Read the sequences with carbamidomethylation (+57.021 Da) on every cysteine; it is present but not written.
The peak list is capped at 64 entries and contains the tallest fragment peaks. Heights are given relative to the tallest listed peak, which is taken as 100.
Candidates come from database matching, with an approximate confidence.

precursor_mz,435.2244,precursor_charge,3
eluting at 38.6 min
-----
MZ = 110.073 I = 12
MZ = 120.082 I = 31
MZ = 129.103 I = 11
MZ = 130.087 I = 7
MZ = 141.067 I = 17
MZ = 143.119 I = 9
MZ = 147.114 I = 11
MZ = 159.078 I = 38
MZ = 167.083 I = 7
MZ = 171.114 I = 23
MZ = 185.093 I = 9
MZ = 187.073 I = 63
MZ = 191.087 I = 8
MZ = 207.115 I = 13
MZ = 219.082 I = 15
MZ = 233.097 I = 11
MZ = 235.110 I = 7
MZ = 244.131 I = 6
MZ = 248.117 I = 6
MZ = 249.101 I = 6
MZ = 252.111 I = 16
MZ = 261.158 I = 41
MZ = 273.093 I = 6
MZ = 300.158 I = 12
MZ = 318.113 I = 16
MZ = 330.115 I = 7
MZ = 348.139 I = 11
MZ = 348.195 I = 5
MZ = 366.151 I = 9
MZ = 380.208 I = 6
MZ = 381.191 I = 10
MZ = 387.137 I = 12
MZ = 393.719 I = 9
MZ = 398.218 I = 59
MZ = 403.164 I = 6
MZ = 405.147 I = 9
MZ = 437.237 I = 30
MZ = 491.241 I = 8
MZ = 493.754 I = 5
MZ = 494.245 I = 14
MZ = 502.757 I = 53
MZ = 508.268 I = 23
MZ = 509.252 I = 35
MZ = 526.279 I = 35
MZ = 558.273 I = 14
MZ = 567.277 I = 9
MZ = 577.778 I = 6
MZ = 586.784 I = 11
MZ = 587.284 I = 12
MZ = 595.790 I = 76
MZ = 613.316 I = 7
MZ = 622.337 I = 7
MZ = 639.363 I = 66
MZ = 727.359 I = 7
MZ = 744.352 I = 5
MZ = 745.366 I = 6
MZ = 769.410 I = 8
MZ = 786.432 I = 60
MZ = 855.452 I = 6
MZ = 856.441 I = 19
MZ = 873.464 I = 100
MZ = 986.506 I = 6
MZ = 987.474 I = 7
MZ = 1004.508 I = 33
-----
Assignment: IGEMSFLQHNK, probability 0.99
Molecular formula: C57H90N16O17S
Monoisotopic mass: 1302.6391 Da
Mass error: +9.4 ppm
Matched intensity: 89%
Observed mass: 1302.651 Da
Marked peaks:
110.073 → H immonium
120.082 → F immonium
129.103 → y1-H2O
130.087 → y1-NH3
143.119 → a2
147.114 → y1
159.078 → internal GE-CO
171.114 → b2
187.073 → internal GE
191.087 → internal MS-CO
207.115 → internal SF-CO
219.082 → internal MS
235.110 → internal SF
244.131 → y2-NH3
252.111 → internal HN
261.158 → y2
300.158 → b3
318.113 → internal GEM
348.139 → internal MSF-H2O
348.195 → internal SFL
366.151 → internal MSF
380.208 → y3-H2O
381.191 → y3-NH3
393.719 → y6²⁺
398.218 → y3
405.147 → internal GEMS
437.237 → y7²⁺
493.754 → y8-H2O²⁺
494.245 → y8-NH3²⁺
502.757 → y8²⁺
508.268 → y4-H2O
509.252 → y4-NH3
526.279 → y4
558.273 → y9-H2O²⁺
567.277 → y9²⁺
586.784 → y10-H2O²⁺
587.284 → y10-H2O²⁺ M+1
595.790 → y10²⁺
622.337 → y5-NH3
639.363 → y5
769.410 → y6-NH3
786.432 → y6
855.452 → y7-H2O
856.441 → y7-NH3
873.464 → y7
987.474 → y8-NH3
1004.508 → y8

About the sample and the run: Biological source: Homo sapiens. Tandem mass spectra were obtained by HCD.